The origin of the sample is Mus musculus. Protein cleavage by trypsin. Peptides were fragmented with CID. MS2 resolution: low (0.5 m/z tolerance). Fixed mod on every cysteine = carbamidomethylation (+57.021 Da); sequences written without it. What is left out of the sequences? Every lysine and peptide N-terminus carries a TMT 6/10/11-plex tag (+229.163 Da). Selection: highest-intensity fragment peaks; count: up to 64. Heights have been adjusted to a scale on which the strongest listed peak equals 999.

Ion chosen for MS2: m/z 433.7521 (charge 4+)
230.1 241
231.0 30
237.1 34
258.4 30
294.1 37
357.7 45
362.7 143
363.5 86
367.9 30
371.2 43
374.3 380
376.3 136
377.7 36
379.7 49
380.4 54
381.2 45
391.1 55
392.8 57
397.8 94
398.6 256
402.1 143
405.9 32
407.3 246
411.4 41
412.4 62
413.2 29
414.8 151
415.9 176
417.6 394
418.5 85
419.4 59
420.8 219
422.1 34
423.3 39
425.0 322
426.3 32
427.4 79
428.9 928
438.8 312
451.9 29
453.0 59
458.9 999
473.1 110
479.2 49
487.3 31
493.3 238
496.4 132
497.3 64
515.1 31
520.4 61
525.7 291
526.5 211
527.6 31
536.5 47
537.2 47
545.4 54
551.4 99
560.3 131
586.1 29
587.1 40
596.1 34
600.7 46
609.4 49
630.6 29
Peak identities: 374.3: y(4)^2+ or y(7)^3+ | 376.3: y(1) | 428.9: b(5)^2+ | 438.8: y(5)^2+ | 493.3: b(6)^2+ | 496.4: y(6)^2+ | 560.3: y(7)^2+
Rank 1: RQVQDESQRK (99%)
Error: -0.0 ppm
Intensity explained: 27%
Bonds covered: 5 of 9
Protein: Plectin (Plec, Q9QXS1)
Position in protein: 1646-1655
Taxon: Mus musculus
Observed mass: 1730.979 Da